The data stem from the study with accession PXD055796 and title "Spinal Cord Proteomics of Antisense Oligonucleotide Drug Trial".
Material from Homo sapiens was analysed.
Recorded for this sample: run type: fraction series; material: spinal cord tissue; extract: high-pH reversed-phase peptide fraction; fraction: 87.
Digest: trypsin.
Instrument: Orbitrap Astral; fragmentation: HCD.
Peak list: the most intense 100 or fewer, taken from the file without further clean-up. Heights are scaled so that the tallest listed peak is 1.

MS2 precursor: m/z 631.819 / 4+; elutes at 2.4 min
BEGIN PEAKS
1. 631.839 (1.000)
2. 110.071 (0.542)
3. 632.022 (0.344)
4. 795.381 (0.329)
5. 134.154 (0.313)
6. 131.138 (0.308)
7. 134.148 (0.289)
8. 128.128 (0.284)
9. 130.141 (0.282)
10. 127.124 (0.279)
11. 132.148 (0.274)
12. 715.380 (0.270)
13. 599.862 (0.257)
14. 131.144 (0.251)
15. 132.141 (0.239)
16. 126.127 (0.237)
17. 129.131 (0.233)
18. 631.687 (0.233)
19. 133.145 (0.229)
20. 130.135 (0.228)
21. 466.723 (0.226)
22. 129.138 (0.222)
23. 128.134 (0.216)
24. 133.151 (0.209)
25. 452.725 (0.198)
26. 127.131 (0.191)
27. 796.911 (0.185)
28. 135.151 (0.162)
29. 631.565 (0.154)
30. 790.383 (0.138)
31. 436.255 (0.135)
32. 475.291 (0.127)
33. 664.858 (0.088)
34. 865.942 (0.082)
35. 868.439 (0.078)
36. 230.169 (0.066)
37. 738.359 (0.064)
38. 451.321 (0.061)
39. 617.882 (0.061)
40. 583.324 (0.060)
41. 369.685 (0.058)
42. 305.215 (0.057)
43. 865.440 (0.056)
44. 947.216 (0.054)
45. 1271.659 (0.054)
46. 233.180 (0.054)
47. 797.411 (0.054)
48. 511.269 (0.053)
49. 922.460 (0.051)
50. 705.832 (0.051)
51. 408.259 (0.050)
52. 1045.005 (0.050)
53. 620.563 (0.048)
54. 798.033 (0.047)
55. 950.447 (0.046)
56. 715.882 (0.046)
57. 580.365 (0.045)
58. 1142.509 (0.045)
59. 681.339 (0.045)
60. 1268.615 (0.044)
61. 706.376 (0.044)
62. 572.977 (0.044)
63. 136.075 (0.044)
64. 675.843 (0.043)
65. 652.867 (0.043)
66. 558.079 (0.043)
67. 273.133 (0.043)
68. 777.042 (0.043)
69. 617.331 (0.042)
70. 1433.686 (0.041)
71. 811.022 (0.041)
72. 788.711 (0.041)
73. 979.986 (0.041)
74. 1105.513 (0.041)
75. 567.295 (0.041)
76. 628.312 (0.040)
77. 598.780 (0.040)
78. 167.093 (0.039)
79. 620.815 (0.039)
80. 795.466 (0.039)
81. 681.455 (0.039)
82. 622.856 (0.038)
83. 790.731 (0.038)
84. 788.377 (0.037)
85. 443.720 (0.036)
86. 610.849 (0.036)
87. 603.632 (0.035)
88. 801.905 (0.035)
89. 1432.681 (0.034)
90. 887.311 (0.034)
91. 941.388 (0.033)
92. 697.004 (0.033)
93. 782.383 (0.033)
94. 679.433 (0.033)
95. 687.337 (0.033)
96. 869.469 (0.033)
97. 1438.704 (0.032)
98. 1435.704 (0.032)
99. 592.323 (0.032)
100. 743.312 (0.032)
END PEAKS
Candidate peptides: {"(tmtpro)-MMNGGHYTYSENRVEK(tmtpro)": "confident, 99%"}
PTMs: a TMTpro tag on the N-terminus and a TMTpro tag on K16; Elemental formula: C96[13C]14H172N26[15N]4O33S2; Monoisotopic mass: 2523.2496 Da; Share of listed intensity explained: 63%; Cleavages seen: 13 of 15; Protein: Parkinson disease protein 7 (PARK7, Q99497); Protein positions: 133-148; Organism: Homo sapiens; Neutral mass: 2523.247 Da
Marked peaks: 451.32 (y1 +K(tmtpro)) | 580.37 (y2 +E) | 679.43 (y3 +V) | 475.29 (y5^2+ +NR) | 583.32 (y7^2+ +SE) | 664.86 (y8^2+ +Y) | 715.38 (y9^2+ +T) | 796.91 (y10^2+ +Y) | 865.44 (y11^2+ +H) | 922.46 (y13^2+ +GG) | 1045.01 (y15^2+ +MN) | 697.00 (y15^3+) | 436.26 (b1 +(tmtpro)-M) | 567.30 (b2 +M) | 681.34 (b3 +N) | 738.36 (b4 +G) | 795.38 (b5 +G) | 466.72 (b6^2+ +H) | 598.78 (b8^2+ +YT) | 706.38 (y9-H2O^2+) | 408.26 (a1) | 110.07 (imm H) | 136.08 (imm Y) | 305.22 (tag ion) | 126.13 (reporter) | 127.12 (reporter) | 127.13 (reporter) | 128.13 (reporter) | 128.13 (reporter) | 129.13 (reporter) | 129.14 (reporter) | 130.14 (reporter) | 130.14 (reporter) | 131.14 (reporter) | 131.14 (reporter) | 132.14 (reporter) | 132.15 (reporter) | 133.15 (reporter) | 133.15 (reporter) | 134.15 (reporter) | 134.15 (reporter) | 135.15 (reporter) | 715.88 (y9^2+ isotope) | 797.41 (y10^2+ isotope) | 865.94 (y11^2+ isotope)